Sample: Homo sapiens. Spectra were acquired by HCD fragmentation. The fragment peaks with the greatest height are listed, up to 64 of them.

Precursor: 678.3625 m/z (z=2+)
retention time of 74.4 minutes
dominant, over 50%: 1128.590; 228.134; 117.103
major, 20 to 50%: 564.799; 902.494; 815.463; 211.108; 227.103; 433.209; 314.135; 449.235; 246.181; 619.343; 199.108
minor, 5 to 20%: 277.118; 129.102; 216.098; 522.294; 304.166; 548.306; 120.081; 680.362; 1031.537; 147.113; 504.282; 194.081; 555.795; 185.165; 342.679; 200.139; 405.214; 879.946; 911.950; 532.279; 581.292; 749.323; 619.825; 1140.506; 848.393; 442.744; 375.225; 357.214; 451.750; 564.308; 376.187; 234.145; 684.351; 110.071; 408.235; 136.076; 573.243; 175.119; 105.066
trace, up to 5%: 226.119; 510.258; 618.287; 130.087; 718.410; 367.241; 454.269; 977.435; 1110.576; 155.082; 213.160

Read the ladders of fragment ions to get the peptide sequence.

The precursor ion at m/z 678.3625 carries charge 2+, so its neutral mass is 1354.710 Da.

y ladder from the C-terminus, baseline water + proton = 19.018:
y1 147.113: +128.095 = K
y2 234.145: +87.032 = S
y4 449.235: +215.090 = a gap (could be N + T, or Q + S, in either order)
y5 548.306: +99.071 = V
y6 619.343: +71.037 = A
y7 718.410: +99.067 = V
y8 815.463: +97.053 = P
y9 902.494: +87.031 = S
y10 1031.537: +129.043 = tentatively E
y11 1128.590: +97.053 = P
Going from the last y ion to the whole peptide (MH+): 227.13 = a gap (could be A + R, or L/I + N, or Q + V, in either order)

Result: (227.13 Da)P(129.043 Da)SPVAV(215.090 Da)SK, incomplete where a mass is shown.

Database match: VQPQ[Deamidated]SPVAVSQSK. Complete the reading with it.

Gap 227.13 -> VQ (227.127)
Gap 129.043 -> Q[Deamidated] (129.043)
Gap 215.090 -> SQ (215.091)
The whole peptide comes to 1354.709 Da, against 1354.710 measured.

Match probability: 0.99
Matched peaks:
129.10  y1-H2O
130.09  y1-NH3
147.11  y1
199.11  int PQ[Deamidated]-CO
200.14  a2
211.11  b2-NH3
216.10  int SQ
226.12  int QP
227.10  int PQ[Deamidated]
228.13  b2
234.15  y2
314.14  int PQ[Deamidated]S
357.21  int VAVS
408.24  y8++
442.74  y9-H2O++
449.24  y4
451.75  y9++
454.27  int PVAVS
510.26  int PQ[Deamidated]SPV
548.31  y5
555.80  y11-H2O++
564.80  y11++
581.29  int PQ[Deamidated]SPVA
619.34  y6
619.83  y12-H2O++
718.41  y7
815.46  y8
902.49  y9
1031.54  y10
1110.58  y11-H2O
1128.59  y11